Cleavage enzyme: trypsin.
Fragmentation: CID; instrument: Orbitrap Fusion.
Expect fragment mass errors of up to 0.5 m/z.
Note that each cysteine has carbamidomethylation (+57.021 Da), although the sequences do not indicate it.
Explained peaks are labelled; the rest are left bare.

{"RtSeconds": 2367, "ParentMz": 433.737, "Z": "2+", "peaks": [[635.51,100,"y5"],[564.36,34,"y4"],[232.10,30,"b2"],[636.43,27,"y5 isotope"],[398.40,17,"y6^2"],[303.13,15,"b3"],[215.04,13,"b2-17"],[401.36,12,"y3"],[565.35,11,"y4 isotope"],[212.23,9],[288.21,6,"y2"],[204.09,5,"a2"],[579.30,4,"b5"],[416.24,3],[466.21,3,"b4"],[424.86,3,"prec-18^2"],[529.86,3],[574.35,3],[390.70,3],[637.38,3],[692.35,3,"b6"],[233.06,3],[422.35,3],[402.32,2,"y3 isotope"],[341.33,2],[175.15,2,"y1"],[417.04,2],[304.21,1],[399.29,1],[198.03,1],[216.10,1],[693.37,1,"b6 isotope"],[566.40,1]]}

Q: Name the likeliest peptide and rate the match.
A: {"ACAYLLR": "99%"}

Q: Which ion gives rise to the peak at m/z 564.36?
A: Assignment for m/z 564.36: y4, i.e. the last 4 residues (YLLR), charge 1+.

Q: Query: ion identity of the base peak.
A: m/z 635.51 = y5; the last 5 residues (AYLLR), charge 1+.

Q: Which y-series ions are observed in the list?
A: y1, y2, y3, y4, y5 and y6.

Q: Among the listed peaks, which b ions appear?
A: b2, b3, b4, b5 and b6.